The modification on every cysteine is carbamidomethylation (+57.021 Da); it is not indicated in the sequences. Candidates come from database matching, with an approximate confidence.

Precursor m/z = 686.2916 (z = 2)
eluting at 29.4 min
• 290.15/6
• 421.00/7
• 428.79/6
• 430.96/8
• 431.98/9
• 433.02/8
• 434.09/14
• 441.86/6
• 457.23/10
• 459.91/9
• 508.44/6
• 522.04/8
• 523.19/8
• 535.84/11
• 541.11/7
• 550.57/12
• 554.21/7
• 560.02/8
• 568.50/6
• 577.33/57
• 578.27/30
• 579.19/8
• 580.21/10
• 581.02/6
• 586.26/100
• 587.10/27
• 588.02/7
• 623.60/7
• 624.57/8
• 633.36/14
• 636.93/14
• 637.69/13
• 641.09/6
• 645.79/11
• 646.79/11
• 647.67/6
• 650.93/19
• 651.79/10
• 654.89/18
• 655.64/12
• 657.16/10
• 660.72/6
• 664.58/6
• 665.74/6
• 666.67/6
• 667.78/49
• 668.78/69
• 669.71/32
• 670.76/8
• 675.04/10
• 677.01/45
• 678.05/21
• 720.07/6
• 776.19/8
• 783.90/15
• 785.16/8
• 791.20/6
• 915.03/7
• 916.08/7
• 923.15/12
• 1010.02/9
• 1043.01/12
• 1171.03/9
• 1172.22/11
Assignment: TVQQMM[+15.9949]DTMDR
Chance of being right: 0.85
Competing matches: TVQQM[+15.9949]MDTMDR 0.15
Elemental formula: C52H90N16O21S3; Theoretical neutral mass: 1370.5629 Da; Mass error: +4.2 ppm; Share of listed intensity explained: 26%; Bond coverage: 7 of 10; Measured neutral mass: 1370.569 Da; Residues the ladder does not order: T1-V2, M9-R11
Ion assignments, taking the likeliest candidate:
421.00 → y3 +MDR
522.04 → y4 +T
636.93 → y5 +D
783.90 → y6 +M[+15.9949]
915.03 → y7 +M
1043.01 → y8 +Q
1171.03 → y9 +Q
586.26 → y9++
560.02 → a5
923.15 → a8
677.01 → precursor-H2O++

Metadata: Digest: trypsin. Fragmentation type: CID. Fragment tolerance: 0.5 m/z.